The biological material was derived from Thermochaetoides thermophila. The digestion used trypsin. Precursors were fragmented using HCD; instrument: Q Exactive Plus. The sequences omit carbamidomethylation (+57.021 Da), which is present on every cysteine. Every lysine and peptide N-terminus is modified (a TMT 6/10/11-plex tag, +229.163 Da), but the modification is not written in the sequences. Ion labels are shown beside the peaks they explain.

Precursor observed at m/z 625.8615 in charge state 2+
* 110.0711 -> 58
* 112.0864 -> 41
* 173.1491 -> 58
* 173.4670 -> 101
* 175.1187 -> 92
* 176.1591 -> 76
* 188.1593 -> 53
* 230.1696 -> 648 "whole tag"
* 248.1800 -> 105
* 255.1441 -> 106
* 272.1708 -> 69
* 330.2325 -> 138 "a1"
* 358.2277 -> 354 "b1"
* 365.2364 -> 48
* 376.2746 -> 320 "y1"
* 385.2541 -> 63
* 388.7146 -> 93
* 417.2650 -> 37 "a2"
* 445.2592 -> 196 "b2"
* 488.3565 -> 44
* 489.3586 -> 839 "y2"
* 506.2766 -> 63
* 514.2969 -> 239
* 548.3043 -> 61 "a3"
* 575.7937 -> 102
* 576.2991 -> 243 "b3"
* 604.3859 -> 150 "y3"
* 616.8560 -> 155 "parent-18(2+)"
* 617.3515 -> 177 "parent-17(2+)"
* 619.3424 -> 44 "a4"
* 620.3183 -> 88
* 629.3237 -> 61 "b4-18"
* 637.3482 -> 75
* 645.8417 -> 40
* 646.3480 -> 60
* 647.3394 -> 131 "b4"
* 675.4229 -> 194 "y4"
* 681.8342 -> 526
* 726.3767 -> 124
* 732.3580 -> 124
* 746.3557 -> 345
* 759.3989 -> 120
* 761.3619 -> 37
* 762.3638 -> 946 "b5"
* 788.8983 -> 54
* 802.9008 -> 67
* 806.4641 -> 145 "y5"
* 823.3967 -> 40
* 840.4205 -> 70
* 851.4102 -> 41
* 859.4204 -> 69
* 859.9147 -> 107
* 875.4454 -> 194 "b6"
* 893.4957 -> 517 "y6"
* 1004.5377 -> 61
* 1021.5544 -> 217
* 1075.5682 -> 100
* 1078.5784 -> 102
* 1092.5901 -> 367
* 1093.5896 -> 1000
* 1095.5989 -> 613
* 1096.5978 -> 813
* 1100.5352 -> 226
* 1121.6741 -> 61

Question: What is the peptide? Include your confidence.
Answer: QSMADLK - almost certain, 99%